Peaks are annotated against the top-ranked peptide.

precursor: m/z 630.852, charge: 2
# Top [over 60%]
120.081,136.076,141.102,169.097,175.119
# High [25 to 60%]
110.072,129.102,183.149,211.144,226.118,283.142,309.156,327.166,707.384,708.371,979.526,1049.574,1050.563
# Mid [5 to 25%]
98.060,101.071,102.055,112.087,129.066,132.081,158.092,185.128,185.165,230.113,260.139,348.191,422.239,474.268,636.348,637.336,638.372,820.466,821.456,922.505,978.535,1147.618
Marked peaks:
175.119  y(1)+
141.102  int PA-CO
136.076  immonium Y
169.097  int PA
1050.563  y(10)+
979.526  y(9)+
226.118  int PAG
183.149  a(2)+
708.371  y(6)+
211.144  b(2)+
327.166  int PAGT
821.456  y(7)+
129.066  int AG
637.336  y(5)+
101.071  int AG-CO
158.092  y(1)-NH3+
348.191  int IAY
422.239  b(5)-H2O+
922.505  y(8)+
112.087  immonium R-NH3
1147.618  y(11)+
474.268  y(4)+
185.128  int IA
230.113  int AGT
Shortlist: {"LPAGTIAYLAN[+0.9840]R": "98%"}
Formula: C57H93N15O17; Monoisotopic mass: 1259.6874 Da; Intensity explained: 66%; Bonds covered: 9 of 11; Measured neutral mass: 1259.689 Da; Order not fixed by the main ion series: L9-N11

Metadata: Protease for the digest: trypsin. The fragmentation method was HCD.